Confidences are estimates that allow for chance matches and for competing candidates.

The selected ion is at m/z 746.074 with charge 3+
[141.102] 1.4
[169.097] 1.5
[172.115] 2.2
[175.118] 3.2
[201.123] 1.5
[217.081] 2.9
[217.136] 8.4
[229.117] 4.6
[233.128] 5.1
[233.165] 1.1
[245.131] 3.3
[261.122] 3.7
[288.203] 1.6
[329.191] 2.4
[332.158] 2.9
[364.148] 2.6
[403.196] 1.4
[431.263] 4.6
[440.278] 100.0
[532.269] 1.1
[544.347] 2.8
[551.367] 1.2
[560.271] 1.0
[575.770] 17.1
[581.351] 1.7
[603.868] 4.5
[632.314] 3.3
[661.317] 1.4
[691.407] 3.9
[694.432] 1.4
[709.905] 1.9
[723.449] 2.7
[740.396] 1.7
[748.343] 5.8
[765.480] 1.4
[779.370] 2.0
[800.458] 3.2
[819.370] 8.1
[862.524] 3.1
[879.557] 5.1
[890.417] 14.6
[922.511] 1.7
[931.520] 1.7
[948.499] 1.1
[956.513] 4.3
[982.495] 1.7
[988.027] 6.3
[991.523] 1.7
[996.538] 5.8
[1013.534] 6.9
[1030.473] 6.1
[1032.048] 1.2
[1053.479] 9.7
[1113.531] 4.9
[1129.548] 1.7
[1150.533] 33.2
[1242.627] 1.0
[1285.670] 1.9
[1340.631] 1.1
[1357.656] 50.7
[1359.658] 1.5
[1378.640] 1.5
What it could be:
1) MIMATNRPDVLDPALLRPGR, probability 90%
Calculated monoisotopic mass: 2235.1980 Da
Share of listed intensity explained: 57%
Bond coverage: 8 of 19
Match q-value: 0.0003
Precursor neutral mass: 2235.200 Da
Order not shown by the fragments: M1-I2, M3-R7, P8-D9, P13-R17, P18-G19
Identified fragments:
y1	175.118
y3	329.191
y8	879.557
y8^2+	440.278
y11^2+	603.868
y13^2+	709.905
y18^2+	996.538
b2	245.131
b9	1030.473
b10	1129.548
b11	1242.627
b12	1357.656
y5-NH3	581.351
y6-NH3	694.432
y7-NH3	765.480
y8-NH3	862.524
y17-NH3^2+	922.511
y18-NH3^2+	988.027
b12-NH3	1340.631
a2	217.136
parent-NH3^3+	740.396
internal-PA-CO	141.102
internal-PA	169.097
internal-LD-CO	201.123
internal-LD	229.117
internal-PALLR	551.367

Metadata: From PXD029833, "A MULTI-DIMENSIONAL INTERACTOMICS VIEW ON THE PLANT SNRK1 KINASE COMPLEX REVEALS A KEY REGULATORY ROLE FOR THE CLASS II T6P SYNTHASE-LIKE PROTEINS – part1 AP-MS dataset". The sample analysed here came from Arabidopsis thaliana. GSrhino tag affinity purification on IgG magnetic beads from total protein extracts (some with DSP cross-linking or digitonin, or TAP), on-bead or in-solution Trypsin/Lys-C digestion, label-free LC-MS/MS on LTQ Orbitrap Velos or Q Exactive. Protease used: trypsin.